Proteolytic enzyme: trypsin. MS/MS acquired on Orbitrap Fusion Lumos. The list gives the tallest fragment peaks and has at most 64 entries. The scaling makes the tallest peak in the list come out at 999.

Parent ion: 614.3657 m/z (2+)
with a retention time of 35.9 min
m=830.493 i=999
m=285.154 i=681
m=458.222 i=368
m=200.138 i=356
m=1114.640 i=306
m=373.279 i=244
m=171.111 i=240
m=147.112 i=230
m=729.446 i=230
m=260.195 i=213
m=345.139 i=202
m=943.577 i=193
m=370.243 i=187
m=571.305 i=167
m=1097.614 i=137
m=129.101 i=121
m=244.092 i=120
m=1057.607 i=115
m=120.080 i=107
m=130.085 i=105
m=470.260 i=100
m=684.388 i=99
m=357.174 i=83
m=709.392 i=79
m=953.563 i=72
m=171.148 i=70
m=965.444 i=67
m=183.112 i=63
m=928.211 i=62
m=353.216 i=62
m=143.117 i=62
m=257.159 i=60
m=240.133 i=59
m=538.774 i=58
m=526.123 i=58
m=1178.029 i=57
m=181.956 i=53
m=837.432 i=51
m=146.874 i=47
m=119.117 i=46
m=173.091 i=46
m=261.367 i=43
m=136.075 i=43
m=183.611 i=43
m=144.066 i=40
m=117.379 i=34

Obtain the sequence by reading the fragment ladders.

Taking the precursor at m/z 614.3657 with its charge of 2+, we get a neutral mass of 1226.717 Da.

y series read C-terminus first; origin at water plus a proton (19.018):
y1 147.112: +128.094 = K
y2 260.195: +113.083 = L/I
y3 373.279: +113.084 = L/I
y(n) 729.446: +356.167 = an unresolved gap
y(n) 830.493: +101.047 = T
y(n) 943.577: +113.084 = L/I
y(n) 1114.640: +171.063 = possibly G + N
End of the y ladder to MH+: 113.08 = L/I

b ladder, starting at 1.007 for a proton, read from the N-terminus:
b2 171.111: +170.104 = possibly A + V, or G + L/I
b3 285.154: +114.043 = N

The complement of y 1114.640 lies 57.02 from b 171.111: G

The steps fix LGNLT{356.167}LLK, where a mass stands for residues that they leave open. Any L could be I.

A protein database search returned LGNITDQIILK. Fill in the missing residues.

356.167 = DQI (calculated 356.170)
Total: 1226.723 Da calculated, 1226.717 Da from the precursor.

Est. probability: 99%
Fragment annotation: 129.101 -> y1-H2O, 130.085 -> y1-NH3, 143.117 -> a2, 147.112 -> y1, 171.111 -> b2, 244.092 -> int. DQ, 257.159 -> a3, 260.195 -> y2, 285.154 -> b3, 345.139 -> int. TDQ, 357.174 -> int. DQI, 373.279 -> y3, 458.222 -> int. ITDQ, 470.260 -> int. DQII, 729.446 -> y6, 830.493 -> y7, 943.577 -> y8, 1097.614 -> y10-NH3, 1114.640 -> y10